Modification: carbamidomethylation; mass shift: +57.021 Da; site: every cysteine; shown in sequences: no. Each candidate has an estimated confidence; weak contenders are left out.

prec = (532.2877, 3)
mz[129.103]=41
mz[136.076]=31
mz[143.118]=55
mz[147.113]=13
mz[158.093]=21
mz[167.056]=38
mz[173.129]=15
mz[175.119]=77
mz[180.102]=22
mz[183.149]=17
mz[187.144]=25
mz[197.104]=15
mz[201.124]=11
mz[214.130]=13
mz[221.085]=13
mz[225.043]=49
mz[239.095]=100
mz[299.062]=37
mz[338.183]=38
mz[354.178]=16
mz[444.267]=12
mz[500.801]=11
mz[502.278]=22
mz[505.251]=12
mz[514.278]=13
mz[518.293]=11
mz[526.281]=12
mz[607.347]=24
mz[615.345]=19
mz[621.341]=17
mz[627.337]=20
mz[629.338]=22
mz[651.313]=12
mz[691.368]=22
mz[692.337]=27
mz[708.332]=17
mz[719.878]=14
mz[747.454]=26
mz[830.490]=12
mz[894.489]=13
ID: GRQYLLRP[Oxidation]QEYR, 70%; alternatively none of these, 30%
Peak annotations: 136.076 (Imm-Y); 158.093 (y1-NH3); 175.119 (y1); 197.104 (b2-NH3); 214.130 (b2); 338.183 (y2); 444.267 (b7++); 505.251 (b4); 526.281 (precursor-H2O+++); 627.337 (y9++); 629.338 (b10++); 691.368 (y10++); 708.332 (y5)

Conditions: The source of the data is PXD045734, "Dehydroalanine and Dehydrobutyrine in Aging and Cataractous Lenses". Source organism: Homo sapiens. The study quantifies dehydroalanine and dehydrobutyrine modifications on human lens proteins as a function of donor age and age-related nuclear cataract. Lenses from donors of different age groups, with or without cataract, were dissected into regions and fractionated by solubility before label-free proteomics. Sample conditions: material: lens fiber cells; extract: urea-insoluble fraction; lens region: cortex. The protease used was trypsin. Spectra were acquired by HCD fragmentation; the instrument was Q Exactive.